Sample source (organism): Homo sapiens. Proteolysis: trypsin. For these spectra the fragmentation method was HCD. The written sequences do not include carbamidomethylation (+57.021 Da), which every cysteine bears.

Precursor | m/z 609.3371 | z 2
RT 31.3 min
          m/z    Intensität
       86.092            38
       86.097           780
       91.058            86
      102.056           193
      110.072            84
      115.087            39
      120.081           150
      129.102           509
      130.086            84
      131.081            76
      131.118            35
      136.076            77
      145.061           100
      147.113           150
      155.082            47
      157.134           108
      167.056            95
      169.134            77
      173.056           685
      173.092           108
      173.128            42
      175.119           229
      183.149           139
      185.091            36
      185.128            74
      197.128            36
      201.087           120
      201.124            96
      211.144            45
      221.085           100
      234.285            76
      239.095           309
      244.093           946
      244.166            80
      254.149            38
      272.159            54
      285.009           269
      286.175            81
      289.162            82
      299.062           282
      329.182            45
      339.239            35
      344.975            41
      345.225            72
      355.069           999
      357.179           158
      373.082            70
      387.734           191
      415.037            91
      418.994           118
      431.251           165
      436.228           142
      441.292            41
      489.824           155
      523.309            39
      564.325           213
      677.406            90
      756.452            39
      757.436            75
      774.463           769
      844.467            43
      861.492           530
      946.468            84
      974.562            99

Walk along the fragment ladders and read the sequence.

The precursor's neutral mass is 1216.660 Da, given m/z 609.3371 and charge 2+.

y-ion series, C-terminus onward, starting at 19.018 (water plus a proton):
y1 175.119: +156.101 = R
y2 289.162: +114.043 = N
y3 436.228: +147.066 = F
y4 564.325: +128.097 = K
y5 677.406: +113.081 = L/I
y6 774.463: +97.057 = P
y7 861.492: +87.029 = S
Remainder from the last y ion to MH+: 356.17 = a gap, left open

b-ion ladder, read starting at the N-terminus, from a single proton (1.007):
b(n) 173.056: +172.049 = possibly D + G
b(n) 244.093: +71.037 = A
b(n) 357.179: +113.086 = L/I

So far the sequence reads (172.049 Da)ALSPLKFNR, with masses in place of the unread parts. Each L may be isoleucine.

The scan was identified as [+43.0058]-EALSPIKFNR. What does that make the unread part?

[+43.0058]-E weighs 172.048, for the gap of 172.049.
The whole peptide comes to 1216.656 Da, against 1216.660 measured.

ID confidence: high, 99%
Identified fragments: y1 175.119, y2 289.162, y3 436.228, y4 564.325, y5 677.406, y6 774.463, y6²⁺ 387.734, y7 861.492, y7²⁺ 431.251, y9²⁺ 523.309, b1 173.056, b2 244.093, b3 357.179, y6-NH3 757.436, y7-NH3 844.467, a1 145.061, a3 329.182, internal AL-CO 157.134, internal LS-CO 173.128, internal PI-CO 183.149, internal SP 185.091, internal AL 185.128, internal LS 201.124, internal PI 211.144, internal ALS-H2O 254.149, internal ALS 272.159, internal PIK 339.239, L/I immonium 86.097, E immonium 102.056, F immonium 120.081